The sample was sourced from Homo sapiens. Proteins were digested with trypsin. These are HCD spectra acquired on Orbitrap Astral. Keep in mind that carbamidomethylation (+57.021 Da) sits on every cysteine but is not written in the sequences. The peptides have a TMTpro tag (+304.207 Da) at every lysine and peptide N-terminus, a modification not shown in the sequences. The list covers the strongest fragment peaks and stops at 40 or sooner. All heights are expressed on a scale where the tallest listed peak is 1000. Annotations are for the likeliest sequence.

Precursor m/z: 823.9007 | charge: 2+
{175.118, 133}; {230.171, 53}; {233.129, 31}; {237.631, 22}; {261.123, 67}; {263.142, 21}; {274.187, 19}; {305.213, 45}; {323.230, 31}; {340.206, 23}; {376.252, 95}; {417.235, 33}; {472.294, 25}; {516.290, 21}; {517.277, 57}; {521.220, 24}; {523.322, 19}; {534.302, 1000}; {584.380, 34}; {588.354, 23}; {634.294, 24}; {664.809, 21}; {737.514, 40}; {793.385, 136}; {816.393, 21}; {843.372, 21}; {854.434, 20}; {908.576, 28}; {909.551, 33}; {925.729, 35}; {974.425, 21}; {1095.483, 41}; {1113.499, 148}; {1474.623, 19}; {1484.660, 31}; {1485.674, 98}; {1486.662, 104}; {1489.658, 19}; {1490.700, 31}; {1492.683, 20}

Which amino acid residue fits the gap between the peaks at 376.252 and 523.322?
The gap is 147.070, which matches phenylalanine (F), residue mass 147.068.

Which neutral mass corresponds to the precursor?
Subtract 1.00728 from the m/z and multiply the result by 2: 1645.787 Da.

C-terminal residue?
It is arginine (R).

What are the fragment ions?
534.30 → y4
1113.50 → b8
793.39 → y7
175.12 → y1
376.25 → b1
261.12 → internal-PY
517.28 → y4-NH3
305.21 → cleaved tag
1095.48 → b8-H2O
233.13 → internal-PY-CO
516.29 → y4-H2O
854.43 → b5
523.32 → b2
274.19 → y2

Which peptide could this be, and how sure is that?
  AFSEDGSDPYVR (firm)

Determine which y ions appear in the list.
y1, y2, y4 and y7.

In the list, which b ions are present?
b1, b2, b5 and b8.

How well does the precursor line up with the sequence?
The m/z should be 823.9027 in theory, so the error is -2.4 ppm.